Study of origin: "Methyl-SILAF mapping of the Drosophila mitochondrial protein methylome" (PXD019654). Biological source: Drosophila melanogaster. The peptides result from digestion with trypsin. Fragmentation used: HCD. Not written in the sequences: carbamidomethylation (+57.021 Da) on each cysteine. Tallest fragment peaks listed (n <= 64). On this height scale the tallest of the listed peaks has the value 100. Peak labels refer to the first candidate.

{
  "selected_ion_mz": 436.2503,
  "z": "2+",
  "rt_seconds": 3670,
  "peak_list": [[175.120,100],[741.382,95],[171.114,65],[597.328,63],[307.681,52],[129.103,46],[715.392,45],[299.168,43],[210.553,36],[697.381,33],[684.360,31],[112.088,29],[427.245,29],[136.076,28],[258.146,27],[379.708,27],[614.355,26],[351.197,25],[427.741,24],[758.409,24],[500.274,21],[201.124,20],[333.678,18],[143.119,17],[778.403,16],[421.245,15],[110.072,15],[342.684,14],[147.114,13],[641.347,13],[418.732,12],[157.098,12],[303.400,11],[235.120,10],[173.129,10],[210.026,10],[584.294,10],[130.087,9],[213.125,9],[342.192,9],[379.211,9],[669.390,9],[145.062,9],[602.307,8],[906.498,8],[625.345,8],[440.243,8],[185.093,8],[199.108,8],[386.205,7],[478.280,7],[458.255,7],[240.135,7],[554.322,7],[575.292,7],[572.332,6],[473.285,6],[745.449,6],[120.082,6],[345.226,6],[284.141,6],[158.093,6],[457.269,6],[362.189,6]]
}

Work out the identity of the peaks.
y1 +R 175.12
y4 +PWR 614.36
y4(2+) 307.68
y5(2+) +S 351.20
y6 +G 758.41
y6(2+) 379.71
b2 +LG 171.11
b3 +S 258.15
b6 +PWR 697.38
y1-NH3 158.09
y3-NH3 500.27
y4-NH3 597.33
y4-NH3(2+) 299.17
y5-NH3 684.36
y5-H2O(2+) 342.19
y5-NH3(2+) 342.68
y6-NH3 741.38
b3-H2O 240.14
a2 143.12
a6 669.39
parent-H2O(2+) 427.25
parent-NH3(2+) 427.74
internal-GS 145.06
internal-SP-CO 157.10
internal-SP 185.09
internal-PW 284.14
internal-PWR 440.24
imm R-NH3 112.09

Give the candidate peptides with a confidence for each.
LGSPWRR [98%]

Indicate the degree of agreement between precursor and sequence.
The calculated m/z is 436.2485, so the error is +4.2 ppm.

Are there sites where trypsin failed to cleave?
Missed sites: 1, after R6.

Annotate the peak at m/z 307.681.
The m/z 307.681 peak is y4(2+), meaning the last 4 residues (PWRR), charge 2+.

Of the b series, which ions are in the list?
b2, b3 and b6.